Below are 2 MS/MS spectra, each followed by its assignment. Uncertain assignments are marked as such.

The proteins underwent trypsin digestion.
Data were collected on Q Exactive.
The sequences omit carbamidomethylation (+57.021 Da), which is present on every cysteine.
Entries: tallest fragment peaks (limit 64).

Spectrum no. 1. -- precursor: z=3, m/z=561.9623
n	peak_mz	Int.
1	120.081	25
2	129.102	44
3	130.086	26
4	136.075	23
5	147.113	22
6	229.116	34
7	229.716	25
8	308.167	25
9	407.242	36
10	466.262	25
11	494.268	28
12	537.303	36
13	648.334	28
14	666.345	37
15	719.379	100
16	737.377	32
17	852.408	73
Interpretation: AVHVSPGALDAEAYGVK
Posterior probability: 0.99
Lower-ranked matches: none
Assignments: 129.102 [y_1-18], 130.086 [y_1-17], 136.075 [immonium Y], 147.113 [y_1], 229.116 [internal LD], 308.167 [b_3], 407.242 [b_4], 466.262 [y_4], 494.268 [b_5], 537.303 [y_5], 648.334 [b_7], 666.345 [y_6], 719.379 [b_8], 737.377 [y_7], 852.408 [y_8]

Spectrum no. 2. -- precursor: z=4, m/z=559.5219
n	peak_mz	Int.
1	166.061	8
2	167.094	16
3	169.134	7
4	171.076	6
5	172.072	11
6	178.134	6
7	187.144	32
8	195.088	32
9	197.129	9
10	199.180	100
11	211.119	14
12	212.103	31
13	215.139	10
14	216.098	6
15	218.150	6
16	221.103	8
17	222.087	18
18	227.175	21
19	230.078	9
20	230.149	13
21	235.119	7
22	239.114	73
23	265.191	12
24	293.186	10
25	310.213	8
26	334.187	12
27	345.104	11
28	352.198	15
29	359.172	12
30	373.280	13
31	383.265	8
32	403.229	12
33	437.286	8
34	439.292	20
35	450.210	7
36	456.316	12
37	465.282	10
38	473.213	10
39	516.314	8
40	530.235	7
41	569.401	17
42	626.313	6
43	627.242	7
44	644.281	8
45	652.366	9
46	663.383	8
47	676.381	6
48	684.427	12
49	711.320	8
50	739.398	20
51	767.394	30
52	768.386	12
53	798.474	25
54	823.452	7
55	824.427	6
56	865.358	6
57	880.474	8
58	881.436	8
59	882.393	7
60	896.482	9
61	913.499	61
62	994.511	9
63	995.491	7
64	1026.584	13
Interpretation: not identified